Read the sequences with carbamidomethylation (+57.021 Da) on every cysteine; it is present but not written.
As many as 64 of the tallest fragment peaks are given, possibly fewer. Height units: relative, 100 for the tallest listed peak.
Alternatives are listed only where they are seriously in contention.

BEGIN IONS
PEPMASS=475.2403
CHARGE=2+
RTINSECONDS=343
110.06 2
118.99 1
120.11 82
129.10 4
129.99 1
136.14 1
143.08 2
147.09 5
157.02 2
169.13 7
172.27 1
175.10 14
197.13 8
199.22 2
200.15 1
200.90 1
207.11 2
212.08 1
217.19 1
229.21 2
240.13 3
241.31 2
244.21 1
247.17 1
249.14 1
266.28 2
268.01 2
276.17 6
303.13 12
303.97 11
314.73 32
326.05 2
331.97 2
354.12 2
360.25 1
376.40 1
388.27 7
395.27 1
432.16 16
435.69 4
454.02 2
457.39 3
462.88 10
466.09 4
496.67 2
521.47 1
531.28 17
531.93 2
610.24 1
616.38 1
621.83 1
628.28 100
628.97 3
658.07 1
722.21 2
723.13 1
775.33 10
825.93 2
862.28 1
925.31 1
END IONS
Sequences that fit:
1) SSFPVEQR	99%
Modifications: none
Molecular formula: C41H64N12O14
Theoretical neutral mass: 948.4665 Da
Error: -0.5 ppm
Matched intensity: 71%
Bond coverage: 5 of 7
Order taken from the database: Q7-R8
Ions assigned: 303.13: y_2 | 432.16: y_3 | 531.28: y_4 | 628.28: y_5 | 314.73: y_5(2+) | 388.27: y_6(2+) | 147.09: a_2 | 175.10: y_1 or b_2 | 775.33: y_6 or b_7 | 120.11: Imm-F

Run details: The proteins had been digested by trypsin. Run on Orbitrap Fusion Lumos. Low-resolution MS/MS; allow 0.5 m/z on fragment masses.